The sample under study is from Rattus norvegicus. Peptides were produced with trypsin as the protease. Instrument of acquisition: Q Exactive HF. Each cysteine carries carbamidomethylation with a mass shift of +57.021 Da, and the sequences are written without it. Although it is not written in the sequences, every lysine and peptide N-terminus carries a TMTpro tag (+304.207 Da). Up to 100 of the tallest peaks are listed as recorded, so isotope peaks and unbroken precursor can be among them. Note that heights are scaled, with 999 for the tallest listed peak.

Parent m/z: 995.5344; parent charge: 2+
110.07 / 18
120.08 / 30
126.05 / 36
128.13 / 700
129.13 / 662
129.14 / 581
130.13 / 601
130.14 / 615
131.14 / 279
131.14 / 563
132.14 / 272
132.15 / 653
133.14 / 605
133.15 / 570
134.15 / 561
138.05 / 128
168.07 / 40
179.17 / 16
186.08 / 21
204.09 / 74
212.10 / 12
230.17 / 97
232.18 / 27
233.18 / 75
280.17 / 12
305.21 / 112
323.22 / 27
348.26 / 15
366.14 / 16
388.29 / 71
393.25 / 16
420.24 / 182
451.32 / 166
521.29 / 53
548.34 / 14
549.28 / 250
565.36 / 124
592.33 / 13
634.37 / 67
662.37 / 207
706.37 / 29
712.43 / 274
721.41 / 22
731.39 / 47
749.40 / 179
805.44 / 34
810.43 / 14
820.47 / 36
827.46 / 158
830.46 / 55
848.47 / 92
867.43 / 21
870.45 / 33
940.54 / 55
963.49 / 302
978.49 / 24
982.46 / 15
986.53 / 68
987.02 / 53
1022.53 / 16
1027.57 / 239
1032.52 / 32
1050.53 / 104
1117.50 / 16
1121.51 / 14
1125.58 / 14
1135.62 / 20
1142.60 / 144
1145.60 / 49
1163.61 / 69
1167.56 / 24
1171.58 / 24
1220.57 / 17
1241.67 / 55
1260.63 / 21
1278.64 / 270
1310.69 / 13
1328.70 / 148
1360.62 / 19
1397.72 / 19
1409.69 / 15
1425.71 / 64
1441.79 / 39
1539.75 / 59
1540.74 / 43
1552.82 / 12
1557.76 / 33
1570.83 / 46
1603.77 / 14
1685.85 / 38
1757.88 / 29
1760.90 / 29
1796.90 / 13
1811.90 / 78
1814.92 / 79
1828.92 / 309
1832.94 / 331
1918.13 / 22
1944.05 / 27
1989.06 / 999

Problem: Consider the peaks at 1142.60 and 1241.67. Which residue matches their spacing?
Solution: The gap is 99.07, which matches valine (V), residue mass 99.07.

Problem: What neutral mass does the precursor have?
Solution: Neutral mass: 1989.054 Da; formula: (m/z − 1.00728) × 2.

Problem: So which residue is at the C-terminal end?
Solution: It is lysine (K).

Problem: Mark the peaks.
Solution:
- y1 +K, 451.32
- y2 +N, 565.36
- y3 +F, 712.43
- y4 +D, 827.46
- y5 +L, 940.54
- y6 +S, 1027.57
- y7 +D, 1142.60
- y8 +V, 1241.67
- y9 +S, 1328.70
- y10 +I, 1441.79
- y11 +E, 1570.83
- b1 +D, 420.24
- b2 +E, 549.28
- b3 +I, 662.37
- b4 +S, 749.40
- b5 +V, 848.47
- b6 +D, 963.49
- b7 +S, 1050.53
- b8 +L, 1163.61
- b9 +D, 1278.64
- b10 +F, 1425.71
- b11 +N, 1539.75
- y2-NH3, 548.34
- y4-NH3, 810.43
- y7-NH3, 1125.58
- y9-H2O, 1310.69
- y11-H2O, 1552.82
- b4-H2O, 731.39
- b5-H2O, 830.46
- b7-H2O, 1032.52
- b8-H2O, 1145.60
- b9-H2O, 1260.63
- a2, 521.29
- a3, 634.37
- a4, 721.41
- a5, 820.47
- a7, 1022.53
- a8, 1135.62
- a10, 1397.72
- parent-H2O++, 986.53
- immonium F, 120.08
- tag ion, 305.21
- reporter ion, 128.13
- reporter ion, 129.13
- reporter ion, 129.14
- reporter ion, 130.13
- reporter ion, 130.14
- reporter ion, 131.14
- reporter ion, 131.14
- reporter ion, 132.14
- reporter ion, 132.15
- reporter ion, 133.14
- reporter ion, 133.15
- reporter ion, 134.15

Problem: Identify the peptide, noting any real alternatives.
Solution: DEISVDSLDFNK
Conf.: secure

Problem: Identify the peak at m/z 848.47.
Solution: Peak m/z 848.47 -> b5: the first 5 residues (DEISV), charge 1+.

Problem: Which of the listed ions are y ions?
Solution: y1, y2, y3, y4, y5, y6, y7, y8, y9, y10 and y11.

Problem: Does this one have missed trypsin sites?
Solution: It has none.